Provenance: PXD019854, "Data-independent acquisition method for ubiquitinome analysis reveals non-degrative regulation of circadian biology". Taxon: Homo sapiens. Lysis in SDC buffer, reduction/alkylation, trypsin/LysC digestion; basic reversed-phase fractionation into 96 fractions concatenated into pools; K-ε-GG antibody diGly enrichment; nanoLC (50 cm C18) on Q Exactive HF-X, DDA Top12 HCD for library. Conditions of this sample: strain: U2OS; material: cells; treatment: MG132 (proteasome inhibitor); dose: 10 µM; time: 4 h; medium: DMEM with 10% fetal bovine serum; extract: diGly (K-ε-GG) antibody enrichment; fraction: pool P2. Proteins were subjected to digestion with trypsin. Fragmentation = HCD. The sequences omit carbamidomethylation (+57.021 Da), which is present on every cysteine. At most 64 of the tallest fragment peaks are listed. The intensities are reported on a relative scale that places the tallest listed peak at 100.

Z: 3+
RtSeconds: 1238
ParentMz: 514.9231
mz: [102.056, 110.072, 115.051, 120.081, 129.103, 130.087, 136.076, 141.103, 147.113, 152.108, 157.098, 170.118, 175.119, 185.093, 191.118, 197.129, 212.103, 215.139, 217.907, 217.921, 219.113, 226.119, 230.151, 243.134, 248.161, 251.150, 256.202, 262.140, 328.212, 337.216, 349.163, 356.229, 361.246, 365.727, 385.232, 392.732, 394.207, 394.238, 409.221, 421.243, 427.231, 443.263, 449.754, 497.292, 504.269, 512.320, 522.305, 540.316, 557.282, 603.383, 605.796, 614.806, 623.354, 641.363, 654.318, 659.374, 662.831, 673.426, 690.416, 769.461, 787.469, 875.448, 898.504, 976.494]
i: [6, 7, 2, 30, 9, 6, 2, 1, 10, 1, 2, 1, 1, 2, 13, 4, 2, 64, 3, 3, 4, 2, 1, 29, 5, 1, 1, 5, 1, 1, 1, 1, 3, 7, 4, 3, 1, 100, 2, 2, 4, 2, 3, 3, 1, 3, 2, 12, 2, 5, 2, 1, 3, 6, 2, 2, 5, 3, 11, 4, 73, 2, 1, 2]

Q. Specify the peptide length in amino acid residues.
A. Residue count: 12.

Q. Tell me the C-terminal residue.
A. Lysine [K].

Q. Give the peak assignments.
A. {"y1 +K": 147.11, "y2 +D": 262.14, "y4 +LE": 504.27, "y6 +K(+114.04)E": 875.45, "y7 +T": 976.49, "y8++ +H": 557.28, "y10++ +PN": 662.83, "b2 +FA": 219.11, "y1-H2O": 129.10, "y1-NH3": 130.09, "y10-NH3++": 654.32, "a2": 191.12, "E immonium": 102.06, "H immonium": 110.07, "F immonium": 120.08}

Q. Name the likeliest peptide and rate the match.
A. FAPNHTK(+114.04)ELEDK 99%

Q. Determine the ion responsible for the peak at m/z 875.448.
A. At m/z 875.448: y6, corresponding to the last 6 residues (KELEDK), charge 1+.

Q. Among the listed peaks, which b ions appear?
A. b2.